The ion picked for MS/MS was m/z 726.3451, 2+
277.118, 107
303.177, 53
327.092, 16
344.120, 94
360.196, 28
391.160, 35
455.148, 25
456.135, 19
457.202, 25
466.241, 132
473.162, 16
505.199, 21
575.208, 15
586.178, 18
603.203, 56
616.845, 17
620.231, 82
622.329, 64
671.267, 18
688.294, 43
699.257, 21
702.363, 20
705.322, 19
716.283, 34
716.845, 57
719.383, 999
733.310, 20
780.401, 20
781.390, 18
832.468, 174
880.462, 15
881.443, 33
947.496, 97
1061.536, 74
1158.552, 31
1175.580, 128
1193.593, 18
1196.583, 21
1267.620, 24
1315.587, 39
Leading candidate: FENNDLPGVYAGR
How sure: 0.90
Not ruled out: none
Mods: none
Monoisotopic mass: 1450.6841 Da
Precursor error: -5.8 ppm
Matched intensity: 84%
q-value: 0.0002
Observed mass: 1450.676 Da
Specificity: one end was not made by the enzyme
Stretches of unproven order: F1-E2, G8-V9, A11-R13
Marked peaks: 719.38 = y7, 832.47 = y8, 466.24 = y4, 1175.58 = y11, 277.12 = b2, 947.50 = y9, 344.12 = NND internal, 620.23 = b5, 1061.54 = y10, 622.33 = y6, 603.20 = b5-NH3, 303.18 = y3, 391.16 = b3, 716.28 = b6-NH3, 1158.55 = y11-NH3, 360.20 = y7++, 457.20 = NNDL internal, 505.20 = b4, 733.31 = b6, 702.36 = y7-NH3, 705.32 = a6, 473.16 = ENND internal

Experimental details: The biological source of the sample is Myxococcus xanthus DK 1622. The sample: strain: DK1622 background; material: cells. The sample was digested using trypsin. Instrument used: Orbitrap Exploris 480. Fragmentation used: HCD.